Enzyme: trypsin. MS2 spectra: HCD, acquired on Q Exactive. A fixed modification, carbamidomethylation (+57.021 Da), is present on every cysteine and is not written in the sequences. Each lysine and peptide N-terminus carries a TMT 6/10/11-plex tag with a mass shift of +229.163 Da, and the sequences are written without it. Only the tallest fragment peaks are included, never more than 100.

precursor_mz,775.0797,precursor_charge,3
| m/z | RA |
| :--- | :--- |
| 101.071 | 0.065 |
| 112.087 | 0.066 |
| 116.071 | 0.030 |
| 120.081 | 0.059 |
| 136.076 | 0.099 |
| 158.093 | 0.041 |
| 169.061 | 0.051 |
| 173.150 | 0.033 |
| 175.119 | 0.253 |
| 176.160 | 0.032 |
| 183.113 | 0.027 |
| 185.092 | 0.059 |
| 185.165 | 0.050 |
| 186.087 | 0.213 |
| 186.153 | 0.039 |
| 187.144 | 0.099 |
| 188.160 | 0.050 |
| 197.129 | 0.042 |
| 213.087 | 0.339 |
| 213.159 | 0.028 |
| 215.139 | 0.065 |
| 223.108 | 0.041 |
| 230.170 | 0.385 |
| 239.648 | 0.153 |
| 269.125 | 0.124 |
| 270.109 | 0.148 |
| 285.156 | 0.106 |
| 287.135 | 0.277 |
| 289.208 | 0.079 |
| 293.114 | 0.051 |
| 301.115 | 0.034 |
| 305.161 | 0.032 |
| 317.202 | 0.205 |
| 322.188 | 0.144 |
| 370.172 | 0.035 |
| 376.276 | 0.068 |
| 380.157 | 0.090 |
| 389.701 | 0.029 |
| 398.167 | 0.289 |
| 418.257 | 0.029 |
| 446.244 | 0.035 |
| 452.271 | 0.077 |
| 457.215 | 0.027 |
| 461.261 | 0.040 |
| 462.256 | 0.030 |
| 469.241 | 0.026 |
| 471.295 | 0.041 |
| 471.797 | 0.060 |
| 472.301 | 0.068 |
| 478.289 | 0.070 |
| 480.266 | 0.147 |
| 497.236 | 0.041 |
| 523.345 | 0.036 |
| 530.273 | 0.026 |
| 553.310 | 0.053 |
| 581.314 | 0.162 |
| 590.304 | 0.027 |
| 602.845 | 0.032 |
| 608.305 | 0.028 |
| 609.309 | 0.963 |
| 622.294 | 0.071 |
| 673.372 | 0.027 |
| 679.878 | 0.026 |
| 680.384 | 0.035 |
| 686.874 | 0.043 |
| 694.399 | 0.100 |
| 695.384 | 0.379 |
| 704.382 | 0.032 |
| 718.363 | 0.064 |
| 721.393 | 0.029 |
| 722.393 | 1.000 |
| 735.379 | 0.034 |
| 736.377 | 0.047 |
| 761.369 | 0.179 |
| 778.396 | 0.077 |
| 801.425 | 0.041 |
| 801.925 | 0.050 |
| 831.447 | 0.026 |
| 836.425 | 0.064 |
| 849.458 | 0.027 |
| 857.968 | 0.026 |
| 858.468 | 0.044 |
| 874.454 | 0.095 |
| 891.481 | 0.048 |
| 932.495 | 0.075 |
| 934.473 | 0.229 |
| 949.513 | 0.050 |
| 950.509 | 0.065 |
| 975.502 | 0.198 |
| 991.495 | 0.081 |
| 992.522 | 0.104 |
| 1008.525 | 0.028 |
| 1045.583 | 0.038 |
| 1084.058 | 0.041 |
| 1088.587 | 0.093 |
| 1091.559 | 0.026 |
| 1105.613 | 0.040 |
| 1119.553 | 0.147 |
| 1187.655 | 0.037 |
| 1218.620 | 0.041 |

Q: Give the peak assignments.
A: 101.071 immonium Q; 112.087 immonium R-NH3; 120.081 immonium F; 136.076 immonium Y; 158.093 y1-NH3; 175.119 y1; 185.092 int. PD-CO; 185.165 int. VI-CO; 186.087 int. GQ; 187.144 int. IT-CO; 197.129 int. IT-H2O; 213.087 int. PD; 213.159 int. VI; 215.139 int. IT; 230.170 tag ion; 239.648 y3++; 270.109 int. PDG; 285.156 int. GQV; 289.208 a1; 293.114 int. YE; 301.115 int. DGQ; 305.161 y2-NH3; 317.202 b1; 322.188 y2; 389.701 y6++; 398.167 int. PDGQ; 446.244 y7++; 452.271 a2; 457.215 int. GNER; 461.261 y3-NH3; 462.256 b2-H2O; 478.289 y3; 480.266 b2; 497.236 int. PDGQV; 553.310 y9++; 581.314 a3; 590.304 y4-NH3; 602.845 y10++; 609.309 b3; 686.874 y12-NH3++; 694.399 a4; 695.384 y12++; 704.382 b4-H2O; 722.393 b4; 761.369 y6-NH3; 778.396 y6; 801.425 y14++; 801.925 y14++ isotope; 849.458 y15-NH3++; 857.968 y15++; 858.468 y15++ isotope; 874.454 y7-NH3; 891.481 y7; 934.473 b6; 975.502 y8-NH3; 991.495 b7; 992.522 y8; 1088.587 y9-NH3; 1091.559 a8; 1105.613 y9; 1119.553 b8; 1187.655 y10-NH3; 1218.620 b9

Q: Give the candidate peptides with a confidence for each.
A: SYELPDGQVITIGNERFR - very strong, 99%

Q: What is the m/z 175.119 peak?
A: What appears at m/z 175.119 is y1, namely the last residue (R), charge 1+.

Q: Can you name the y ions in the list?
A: y1, y2, y3, y6, y7, y8, y9, y10, y12, y14 and y15.